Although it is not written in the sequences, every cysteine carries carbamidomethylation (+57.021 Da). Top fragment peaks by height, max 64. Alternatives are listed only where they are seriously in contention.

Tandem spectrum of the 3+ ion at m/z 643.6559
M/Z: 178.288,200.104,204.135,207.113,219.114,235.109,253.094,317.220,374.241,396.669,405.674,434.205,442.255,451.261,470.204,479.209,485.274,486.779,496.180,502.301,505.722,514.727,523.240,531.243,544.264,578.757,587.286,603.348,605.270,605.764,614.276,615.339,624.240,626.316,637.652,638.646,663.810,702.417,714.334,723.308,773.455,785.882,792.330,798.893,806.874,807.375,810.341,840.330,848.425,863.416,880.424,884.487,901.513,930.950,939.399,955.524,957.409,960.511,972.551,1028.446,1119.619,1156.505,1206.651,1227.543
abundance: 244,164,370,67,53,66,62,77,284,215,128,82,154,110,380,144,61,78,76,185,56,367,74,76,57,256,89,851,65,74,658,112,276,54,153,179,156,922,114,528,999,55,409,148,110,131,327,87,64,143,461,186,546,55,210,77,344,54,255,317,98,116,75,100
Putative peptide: DHNEQVSFAQAVTQGLGK, probability 0.98
Elemental formula: C82H129N25O29; Theoretical neutral mass: 1927.9388 Da; Error: +3.7 ppm; Bonds covered: 14 of 17; Taxon: Escherichia coli
Peaks accounted for: 200.104 -> internal-AQ, 204.135 -> y2, 207.113 -> internal-SF-CO, 219.114 -> internal-FA, 235.109 -> internal-SF, 253.094 -> b2, 317.220 -> y3, 374.241 -> y4, 396.669 -> b7-H2O(2+), 405.674 -> b7(2+), 434.205 -> internal-SFAQ, 442.255 -> y9-H2O(2+), 451.261 -> y9(2+), 470.204 -> b8-H2O(2+), 479.209 -> b8(2+), 485.274 -> y5-NH3, 486.779 -> y10(2+), 496.180 -> b4, 502.301 -> y5, 505.722 -> b9-H2O(2+), 514.727 -> b9(2+), 578.757 -> b10(2+), 603.348 -> y6, 605.270 -> b11-H2O(2+), 605.764 -> b11-NH3(2+), 614.276 -> b11(2+), 624.240 -> b5, 637.652 -> precursor-H2O(3+), 663.810 -> b12(2+), 702.417 -> y7, 714.334 -> b13(2+), 723.308 -> b6, 773.455 -> y8, 792.330 -> b7-H2O, 806.874 -> b15(2+), 807.375 -> b15(2+)+i, 810.341 -> b7, 863.416 -> b16(2+), 884.487 -> y9-NH3, 901.513 -> y9, 939.399 -> b8-H2O, 955.524 -> y10-NH3, 957.409 -> b8, 972.551 -> y10, 1028.446 -> b9, 1119.619 -> y11, 1156.505 -> b10, 1206.651 -> y12, 1227.543 -> b11

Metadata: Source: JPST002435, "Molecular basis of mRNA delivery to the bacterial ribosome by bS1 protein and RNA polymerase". Sample origin: Escherichia coli. The sample: fraction: peptide SEC fraction 10. The proteins were cleaved with trypsin. The fragmentation method was HCD, and the measurements were made on Orbitrap Fusion Lumos.